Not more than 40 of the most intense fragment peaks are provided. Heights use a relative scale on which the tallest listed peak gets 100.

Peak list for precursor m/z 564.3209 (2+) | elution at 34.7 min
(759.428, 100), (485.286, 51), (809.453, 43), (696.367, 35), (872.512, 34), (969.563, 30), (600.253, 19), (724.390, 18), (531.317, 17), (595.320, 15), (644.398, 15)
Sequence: SAPIDIVADVK
Confidence: 0.99
Mods: none; Chemical formula: C50H86N12O17; Measured neutral mass: 1126.627 Da
Fragment matches: 531.32 y5 | 644.40 y6 | 759.43 y7 | 872.51 y8 | 969.56 y9 | 485.29 y9^2

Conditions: The sample was taken from Arabidopsis thaliana. Recorded for this sample: strain: Col-0; time: 2.5 weeks growth; medium: soil, 16 hour photoperiod. Proteins were cut into peptides with trypsin. Acquisition was done on Q Exactive.